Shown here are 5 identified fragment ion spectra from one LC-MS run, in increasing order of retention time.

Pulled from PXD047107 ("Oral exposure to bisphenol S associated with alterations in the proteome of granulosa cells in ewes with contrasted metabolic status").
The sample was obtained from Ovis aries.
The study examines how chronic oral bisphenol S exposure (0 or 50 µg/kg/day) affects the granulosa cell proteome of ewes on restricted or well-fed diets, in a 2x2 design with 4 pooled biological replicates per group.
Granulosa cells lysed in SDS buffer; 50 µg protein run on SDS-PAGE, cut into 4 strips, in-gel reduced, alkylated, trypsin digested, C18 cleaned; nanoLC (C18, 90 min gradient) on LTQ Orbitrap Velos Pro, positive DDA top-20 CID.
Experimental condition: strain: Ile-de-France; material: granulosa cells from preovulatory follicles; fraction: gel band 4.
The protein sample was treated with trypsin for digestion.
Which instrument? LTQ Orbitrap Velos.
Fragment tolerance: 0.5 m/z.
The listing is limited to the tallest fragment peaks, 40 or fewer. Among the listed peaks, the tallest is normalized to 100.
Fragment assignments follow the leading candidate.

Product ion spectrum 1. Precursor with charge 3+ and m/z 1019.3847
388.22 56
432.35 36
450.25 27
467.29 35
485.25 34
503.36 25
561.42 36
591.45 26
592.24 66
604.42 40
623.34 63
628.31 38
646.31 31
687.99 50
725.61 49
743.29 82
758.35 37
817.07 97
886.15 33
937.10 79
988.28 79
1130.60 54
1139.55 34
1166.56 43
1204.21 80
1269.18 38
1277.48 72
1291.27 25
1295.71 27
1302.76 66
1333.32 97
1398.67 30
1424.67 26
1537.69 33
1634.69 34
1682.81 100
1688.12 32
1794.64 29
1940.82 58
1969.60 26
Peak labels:
  1166.56 y9
  1295.71 y10 +E
  1424.67 y11 +E
  1682.81 y13 +EE
  1940.82 y15 +EE
  485.25 b4
  623.34 b10++
  687.99 b11++ +E
  817.07 b13++ +EE
  1139.55 b18++
  1204.21 b19++ +E
  1333.32 b21++ +EE
  503.36 y4-H2O
  725.61 b6-H2O
  937.10 b15-H2O++
  1130.60 b18-H2O++
Matches:
1) KKVEEEDEEEEEEEEEEEEEEEDE [very likely]
Mods: none | Backbone bonds with an ion: 10 of 23 | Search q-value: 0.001 | Order not fixed by the main ion series: K1-E4, E5-E9, E22-E24

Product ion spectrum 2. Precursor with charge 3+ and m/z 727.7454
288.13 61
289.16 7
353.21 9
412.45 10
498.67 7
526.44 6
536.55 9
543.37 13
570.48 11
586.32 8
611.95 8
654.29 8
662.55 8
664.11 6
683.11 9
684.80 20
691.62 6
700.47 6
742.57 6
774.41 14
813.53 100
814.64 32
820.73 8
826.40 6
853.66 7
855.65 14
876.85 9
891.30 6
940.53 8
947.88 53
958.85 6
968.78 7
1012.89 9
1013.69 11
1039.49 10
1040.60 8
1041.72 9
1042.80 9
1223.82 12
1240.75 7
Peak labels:
  288.13 y2 +LR
  813.53 y7
  1012.89 y9 +AK
  664.11 y12++ +GEK
  876.85 y16++
  940.53 y17++ +Q
  543.37 b5
  742.57 b7 +KA
  855.65 b8 +L
  1041.72 b10 +GE
  1240.75 b12 +KA
  684.80 b13++ +K
  947.88 b18++
  526.44 b5-NH3
  1223.82 b12-NH3
  611.95 b12-H2O++
  814.64 y7 M+1
Matches:
1) ATEQLKALGEKAKPALEDLR [near certain]
Mods: none | Backbone bonds with an ion: 10 of 19 | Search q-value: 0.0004 | Order not fixed by the main ion series: A1-E3, K6-A7, G9-E10, P14-D18, L19-R20

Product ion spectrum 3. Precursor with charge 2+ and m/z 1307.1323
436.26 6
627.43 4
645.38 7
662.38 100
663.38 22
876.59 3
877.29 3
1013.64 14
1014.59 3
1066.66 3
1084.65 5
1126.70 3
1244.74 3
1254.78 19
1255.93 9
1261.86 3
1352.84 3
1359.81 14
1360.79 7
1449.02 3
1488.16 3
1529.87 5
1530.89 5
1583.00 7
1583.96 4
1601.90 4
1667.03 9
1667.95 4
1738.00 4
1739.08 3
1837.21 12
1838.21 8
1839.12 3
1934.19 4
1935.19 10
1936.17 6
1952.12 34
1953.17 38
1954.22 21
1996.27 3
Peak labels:
  436.26 y3 +NFR
  662.38 y5 +PE
  876.59 y7 +VD
  1013.64 y8 +H
  1126.70 y9 +L
  1254.78 y10 +K
  1529.87 y12 +C(cam)D
  1667.03 y13 +H
  1996.27 y16 +SEL
  1084.65 b10
  1244.74 b11 +C(cam)
  1359.81 b12 +D
  1738.00 b15 +KLH
  1837.21 b16 +V
  1952.12 b17 +D
  645.38 y5-NH3
  1352.84 y11-NH3
  1066.66 b10-H2O
  1583.00 b14-H2O
  1934.19 b17-H2O
  1935.19 b17-NH3
  663.38 y5 M+1
  1014.59 y8 M+1
  1255.93 y10 M+1
  1360.79 b12 M+1
  1530.89 y12 M+1
  1667.95 y13 M+1
  1739.08 b15 M+1
  1838.21 b16 M+1
  1936.17 b17-NH3 M+1
  1953.17 b17 M+1
Matches:
1) GTFAQLSELHC(cam)DKLHVDPENFR [near certain]
Mods: carbamidomethylation on C11 | Backbone bonds with an ion: 11 of 21 | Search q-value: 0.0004 | Order not fixed by the main ion series: G1-L6, S7-L9, P18-E19, N20-R22

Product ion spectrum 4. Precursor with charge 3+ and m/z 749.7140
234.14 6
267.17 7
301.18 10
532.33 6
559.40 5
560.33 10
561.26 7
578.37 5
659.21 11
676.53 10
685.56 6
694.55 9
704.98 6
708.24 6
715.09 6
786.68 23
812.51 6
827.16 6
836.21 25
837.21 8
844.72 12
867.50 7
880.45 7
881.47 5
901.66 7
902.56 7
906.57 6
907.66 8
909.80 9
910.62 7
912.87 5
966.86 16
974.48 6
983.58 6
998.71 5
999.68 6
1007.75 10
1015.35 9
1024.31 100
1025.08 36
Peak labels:
  234.14 y2 +SK
  844.72 y7
  901.66 y8 +G
  659.21 y12++
  694.55 y13++ +A
  786.68 y15++ +AL
  836.21 y16++ +V
  909.80 y17++ +F
  966.86 y18++ +N
  1024.31 y19++ +D
  676.53 b6
  1007.75 b19++
  685.56 y13-H2O++
  827.16 y16-H2O++
  1015.35 y19-H2O++
  559.40 b5-H2O
  560.33 b5-NH3
  998.71 b19-H2O++
Matches:
1) TVDNFVALATGEKGFGYKDSK [near certain]
Mods: none | Backbone bonds with an ion: 10 of 20 | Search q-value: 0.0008 | Source protein: Peptidylprolyl isomerase B (PPIB, A0AC11CM63) | Order not fixed by the main ion series: T1-V2, A7-L8, T10-K13, F15-D19, S20-K21

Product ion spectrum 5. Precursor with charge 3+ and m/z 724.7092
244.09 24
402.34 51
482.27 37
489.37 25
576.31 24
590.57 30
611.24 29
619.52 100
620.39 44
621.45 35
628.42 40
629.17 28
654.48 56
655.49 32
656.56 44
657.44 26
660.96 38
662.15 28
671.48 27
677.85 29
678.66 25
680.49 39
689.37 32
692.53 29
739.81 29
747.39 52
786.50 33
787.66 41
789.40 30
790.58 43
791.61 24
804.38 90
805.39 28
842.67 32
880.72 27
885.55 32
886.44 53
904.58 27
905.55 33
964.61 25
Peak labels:
  402.34 y4
  489.37 y5 +S
  576.31 y6 +S
  747.39 y8 +GN
  804.38 y9 +G
  628.42 b11++
  842.67 b16++
  886.44 b17++ +S
  805.39 y9 M+1
Matches:
1) M(ox)RYVASYLLAALGGNSSPSAK [very likely]
Mods: oxidation on M1 | Backbone bonds with an ion: 6 of 20 | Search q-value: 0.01 | Order not fixed by the main ion series: M1-A11, G14-N15, P18-K21